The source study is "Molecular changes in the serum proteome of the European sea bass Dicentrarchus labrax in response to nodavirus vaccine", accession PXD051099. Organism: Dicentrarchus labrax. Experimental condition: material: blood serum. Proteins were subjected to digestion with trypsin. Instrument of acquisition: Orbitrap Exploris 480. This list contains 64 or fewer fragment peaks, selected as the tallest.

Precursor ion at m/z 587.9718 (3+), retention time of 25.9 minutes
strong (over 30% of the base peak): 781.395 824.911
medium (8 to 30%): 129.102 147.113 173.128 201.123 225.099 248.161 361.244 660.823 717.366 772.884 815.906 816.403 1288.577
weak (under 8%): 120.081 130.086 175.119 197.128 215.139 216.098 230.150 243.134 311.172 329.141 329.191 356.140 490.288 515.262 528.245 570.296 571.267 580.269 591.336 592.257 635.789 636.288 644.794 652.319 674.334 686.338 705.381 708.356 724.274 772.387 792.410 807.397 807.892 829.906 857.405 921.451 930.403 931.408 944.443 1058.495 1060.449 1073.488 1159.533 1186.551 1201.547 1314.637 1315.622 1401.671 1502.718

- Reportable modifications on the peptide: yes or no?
  No modifications to list.

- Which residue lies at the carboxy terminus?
  K = lysine.

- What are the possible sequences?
  ISQLNREESNTELTK, confident

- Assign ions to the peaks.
  m/z 129.102: y1-H2O
m/z 130.086: y1-NH3
m/z 147.113: y1
m/z 173.128: a2
m/z 197.128: int. LT-H2O
m/z 201.123: b2
m/z 215.139: int. LT
m/z 216.098: int. SQ
m/z 230.150: y2-H2O
m/z 243.134: int. EL
m/z 248.161: y2
m/z 311.172: b3-H2O
m/z 361.244: y3
m/z 490.288: y4
m/z 591.336: y5
m/z 660.823: y11²⁺
m/z 705.381: y6
m/z 708.356: y12-H2O²⁺
m/z 717.366: y12²⁺
m/z 772.387: y13-H2O²⁺
m/z 772.884: y13-NH3²⁺
m/z 781.395: y13²⁺
m/z 792.410: y7
m/z 815.906: y14-H2O²⁺
m/z 816.403: y14-NH3²⁺
m/z 824.911: y14²⁺
m/z 921.451: y8
m/z 1401.671: b12